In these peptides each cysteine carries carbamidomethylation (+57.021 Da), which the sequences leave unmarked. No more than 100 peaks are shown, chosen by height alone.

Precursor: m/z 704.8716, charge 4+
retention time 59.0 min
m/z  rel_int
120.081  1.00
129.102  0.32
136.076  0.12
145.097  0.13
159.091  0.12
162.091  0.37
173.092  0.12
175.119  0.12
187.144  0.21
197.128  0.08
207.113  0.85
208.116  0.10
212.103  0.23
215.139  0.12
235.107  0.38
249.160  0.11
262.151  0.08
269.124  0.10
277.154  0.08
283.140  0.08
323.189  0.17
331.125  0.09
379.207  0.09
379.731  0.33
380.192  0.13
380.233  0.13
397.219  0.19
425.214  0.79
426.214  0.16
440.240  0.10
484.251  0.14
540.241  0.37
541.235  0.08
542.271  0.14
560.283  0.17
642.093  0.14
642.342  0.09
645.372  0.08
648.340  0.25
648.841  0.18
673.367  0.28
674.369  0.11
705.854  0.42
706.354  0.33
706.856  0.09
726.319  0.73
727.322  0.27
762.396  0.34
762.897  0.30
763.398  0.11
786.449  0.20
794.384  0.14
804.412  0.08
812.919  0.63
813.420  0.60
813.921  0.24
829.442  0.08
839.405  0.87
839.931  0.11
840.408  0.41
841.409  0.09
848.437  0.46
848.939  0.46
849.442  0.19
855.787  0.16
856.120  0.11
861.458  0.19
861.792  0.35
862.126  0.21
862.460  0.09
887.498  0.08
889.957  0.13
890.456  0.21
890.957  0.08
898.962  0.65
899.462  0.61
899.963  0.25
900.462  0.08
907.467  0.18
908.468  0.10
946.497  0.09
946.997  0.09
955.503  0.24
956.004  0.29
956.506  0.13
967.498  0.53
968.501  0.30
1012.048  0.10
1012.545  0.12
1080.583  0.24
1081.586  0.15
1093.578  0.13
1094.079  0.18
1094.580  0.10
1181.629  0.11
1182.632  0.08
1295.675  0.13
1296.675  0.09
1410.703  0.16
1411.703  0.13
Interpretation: FSPNGKYILTATLDNTLKLWDYSR
Estimated probability: 0.99
Calculated monoisotopic mass: 2815.4545 Da
Precursor error: +1.0 ppm
Intensity explained: 84%
Backbone bonds with an ion: 19 of 23
Protein: WD repeat-containing protein 5B (WDR5B, Q86VZ2)
Residues the ladder does not order: F1-S2, P3-K6
Marked peaks: 175.119 y1, 262.151 y2, 425.214 y3, 540.241 y4, 726.319 y5, 839.405 y6, 967.498 y7, 484.251 y7++, 1080.583 y8, 1181.629 y9, 1295.675 y10, 648.340 y10++, 1410.703 y11, 762.396 y12++, 812.919 y13++, 848.437 y14++, 898.962 y15++, 955.503 y16++, 1012.048 y17++, 1093.578 y18++, 861.458 y22+++, 235.107 b2, 794.384 b7, 907.467 b8, 804.412 y13-NH3++, 839.931 y14-NH3++, 889.957 y15-H2O++, 946.497 y16-H2O++, 207.113 a2, 145.097 int. TA-CO, 173.092 int. TA, 187.144 int. LT-CO, 197.128 int. LT-H2O, 212.103 int. PN, 215.139 int. LT, 249.160 int. YI-CO, 269.124 int. PNG, 277.154 int. YI, 331.125 int. DNT, 397.219 int. PNGK, 560.283 int. PNGKY, 673.367 int. PNGKYI, 120.081 immonium F, 136.076 immonium Y, 159.091 immonium W, 208.116 a2 iso1, 426.214 y3 iso1, 648.841 y10++ iso1, 674.369 int. PNGKYI iso1, 727.322 y5 iso1, 762.897 y12++ iso1, 763.398 y12++ iso2, 813.420 y13++ iso1, 813.921 y13++ iso2, 840.408 y6 iso1, 841.409 y6 iso2, 848.939 y14++ iso1, 849.442 y14++ iso2, 861.792 y22+++ iso1, 862.126 y22+++ iso2, 862.460 y22+++ iso3, 890.456 y15-H2O++ iso1, 890.957 y15-H2O++ iso2, 899.462 y15++ iso1, 899.963 y15++ iso2, 900.462 y15++ iso3, 908.468 b8 iso1, 946.997 y16-H2O++ iso1, 956.004 y16++ iso1, 956.506 y16++ iso2, 968.501 y7 iso1, 1012.545 y17++ iso1, 1081.586 y8 iso1, 1094.079 y18++ iso1, 1094.580 y18++ iso2, 1182.632 y9 iso1, 1296.675 y10 iso1, 1411.703 y11 iso1

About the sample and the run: The sample derives from Homo sapiens. For digestion, trypsin was used. MS2 fragmentation method: HCD.